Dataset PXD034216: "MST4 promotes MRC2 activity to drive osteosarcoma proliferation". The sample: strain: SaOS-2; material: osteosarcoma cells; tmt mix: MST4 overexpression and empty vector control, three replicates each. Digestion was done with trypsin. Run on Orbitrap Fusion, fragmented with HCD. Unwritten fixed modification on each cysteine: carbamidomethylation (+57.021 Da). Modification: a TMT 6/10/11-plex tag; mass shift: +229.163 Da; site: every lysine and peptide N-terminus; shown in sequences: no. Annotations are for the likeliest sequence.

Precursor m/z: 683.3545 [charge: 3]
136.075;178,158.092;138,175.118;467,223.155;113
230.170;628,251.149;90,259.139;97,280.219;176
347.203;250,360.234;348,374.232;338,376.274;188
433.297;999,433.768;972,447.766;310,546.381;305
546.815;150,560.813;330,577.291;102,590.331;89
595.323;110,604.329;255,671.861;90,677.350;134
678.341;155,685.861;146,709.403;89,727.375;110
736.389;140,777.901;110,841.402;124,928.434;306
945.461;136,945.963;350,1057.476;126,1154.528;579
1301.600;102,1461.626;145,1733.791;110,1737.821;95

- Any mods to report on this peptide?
  No modification to report.

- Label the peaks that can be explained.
  y(1) (175.118), y(3) (347.203), y(5) (577.291), y(6) (678.341), y(7) (841.402), y(8) (928.434), y(9) (1057.476), y(10) (1154.528), y(11) (1301.600), y(12) (1461.626), b(2)++ (374.232), b(3)++ (447.766), b(5)++ (560.813), b(6)++ (604.329), b(7)++ (685.861), b(8)++ (736.389), y(1)-NH3 (158.092), y(2)-NH3 (259.139), b(6)-H2O++ (595.323), b(8)-H2O++ (727.375), b(9)-H2O++ (777.901), prec-H2O+++ (677.350), Y immonium (136.075), tag ion (230.170)

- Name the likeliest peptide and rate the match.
  KCFPESYTTEATR
Conf.: 0.99

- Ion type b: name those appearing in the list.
  b2, b3, b5, b6, b7 and b8.

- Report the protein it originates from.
  Bleomycin hydrolase (BLMH, Q13867), residues 163 to 175.

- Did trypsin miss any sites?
  No cut occurred after K1, so the count is 1.